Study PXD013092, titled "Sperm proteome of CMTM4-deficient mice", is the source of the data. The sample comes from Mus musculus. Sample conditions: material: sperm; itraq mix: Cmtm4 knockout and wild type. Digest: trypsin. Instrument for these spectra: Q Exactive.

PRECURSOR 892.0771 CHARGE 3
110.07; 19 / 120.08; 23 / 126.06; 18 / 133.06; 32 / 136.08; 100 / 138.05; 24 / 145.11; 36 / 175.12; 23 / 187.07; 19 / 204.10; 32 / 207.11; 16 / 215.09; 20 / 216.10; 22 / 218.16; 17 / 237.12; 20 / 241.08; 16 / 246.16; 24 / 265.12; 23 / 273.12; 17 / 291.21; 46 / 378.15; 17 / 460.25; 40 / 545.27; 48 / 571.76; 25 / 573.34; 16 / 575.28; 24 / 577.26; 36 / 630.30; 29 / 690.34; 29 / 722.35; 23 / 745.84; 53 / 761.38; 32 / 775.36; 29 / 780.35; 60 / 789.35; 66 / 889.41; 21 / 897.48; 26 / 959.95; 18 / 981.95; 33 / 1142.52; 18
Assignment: (+144.10)-TSPDNRPDDFSNSISQGIMTYAN
Confidence in the match: 90%
Other contenders: nothing close
Elemental formula: C109[13C]3H172N31[15N]O42S | Mass error: -0.1 ppm | From protein: A-kinase anchor protein 3 (Akap3, O88987) | Protein positions: 270-292 | Neutral mass: 2673.209 Da | Peptide ends: one end was not made by the enzyme
Peak labels:
110.07; 19 "?" / 120.08; 23 "imm F" / 126.06; 18 "?" / 133.06; 32 "y1" / 136.08; 100 "imm Y" / 138.05; 24 "?" / 145.11; 36 "tag ion" / 175.12; 23 "?" / 187.07; 19 "y2-17" / 204.10; 32 "y2" / 207.11; 16 "?" / 215.09; 20 "?" / 216.10; 22 "SQ internal" / 218.16; 17 "a1" / 237.12; 20 "TY-28 internal" / 241.08; 16 "?" / 246.16; 24 "b1" / 265.12; 23 "TY internal" / 273.12; 17 "SQG internal" / 291.21; 46 "?" / 378.15; 17 "?" / 460.25; 40 "?" / 545.27; 48 "b4" / 571.76; 25 "b9^2" / 573.34; 16 "?" / 575.28; 24 "?" / 577.26; 36 "?" / 630.30; 29 "?" / 690.34; 29 "?" / 722.35; 23 "?" / 745.84; 53 "b12^2" / 761.38; 32 "?" / 775.36; 29 "?" / 780.35; 60 "b13-18^2" / 789.35; 66 "b13^2" / 889.41; 21 "b15^2" / 897.48; 26 "?" / 959.95; 18 "?" / 981.95; 33 "b17^2" / 1142.52; 18 "b9"